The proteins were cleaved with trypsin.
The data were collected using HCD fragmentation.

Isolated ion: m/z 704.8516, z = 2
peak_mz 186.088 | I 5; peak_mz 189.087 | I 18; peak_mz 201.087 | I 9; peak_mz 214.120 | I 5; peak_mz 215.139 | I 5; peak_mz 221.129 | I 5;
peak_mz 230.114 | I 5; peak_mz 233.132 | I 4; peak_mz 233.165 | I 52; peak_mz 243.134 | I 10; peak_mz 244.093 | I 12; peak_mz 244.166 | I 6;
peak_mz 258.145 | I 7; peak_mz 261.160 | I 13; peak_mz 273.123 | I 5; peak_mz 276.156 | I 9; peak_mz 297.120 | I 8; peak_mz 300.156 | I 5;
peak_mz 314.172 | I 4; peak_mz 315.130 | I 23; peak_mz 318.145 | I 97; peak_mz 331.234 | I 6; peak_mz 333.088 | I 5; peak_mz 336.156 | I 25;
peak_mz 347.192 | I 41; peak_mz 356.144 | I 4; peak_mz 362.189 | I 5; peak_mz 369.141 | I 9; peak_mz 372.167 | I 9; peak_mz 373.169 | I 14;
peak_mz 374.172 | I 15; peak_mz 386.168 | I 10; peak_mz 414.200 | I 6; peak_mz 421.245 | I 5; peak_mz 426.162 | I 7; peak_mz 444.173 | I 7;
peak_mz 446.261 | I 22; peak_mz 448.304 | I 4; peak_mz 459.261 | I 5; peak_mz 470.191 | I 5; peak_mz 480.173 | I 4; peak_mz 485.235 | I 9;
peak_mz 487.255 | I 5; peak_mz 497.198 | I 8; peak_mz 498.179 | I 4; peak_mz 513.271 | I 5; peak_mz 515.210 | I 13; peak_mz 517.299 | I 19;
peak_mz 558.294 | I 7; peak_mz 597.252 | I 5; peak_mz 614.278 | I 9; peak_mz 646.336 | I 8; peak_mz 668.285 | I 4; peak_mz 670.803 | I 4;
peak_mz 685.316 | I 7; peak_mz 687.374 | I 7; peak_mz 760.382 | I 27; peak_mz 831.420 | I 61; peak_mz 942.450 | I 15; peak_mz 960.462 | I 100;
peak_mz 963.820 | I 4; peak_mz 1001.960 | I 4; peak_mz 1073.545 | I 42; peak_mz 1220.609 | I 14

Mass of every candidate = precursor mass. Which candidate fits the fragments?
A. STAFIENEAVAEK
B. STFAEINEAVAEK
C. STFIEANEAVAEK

The answer is C.

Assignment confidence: 0.99
Peak assignments:
m/z 186.088: int AN
m/z 189.087: b2
m/z 201.087: int EA
m/z 215.139: int IE-28
m/z 233.165: int FI-28
m/z 243.134: int IE
m/z 244.093: int NE
m/z 258.145: y2-18
m/z 261.160: int FI
m/z 276.156: y2
m/z 297.120: int EAN-18
m/z 300.156: int EAV
m/z 314.172: int IEA
m/z 315.130: int EAN
m/z 318.145: b3-18
m/z 336.156: b3
m/z 347.192: y3
m/z 386.168: int ANEA
m/z 414.200: int NEAV
m/z 444.173: int EANE
m/z 446.261: y4
m/z 517.299: y5
m/z 646.336: y6
m/z 760.382: y7
m/z 831.420: y8
m/z 942.450: y9-18
m/z 960.462: y9
m/z 1073.545: y10
m/z 1220.609: y11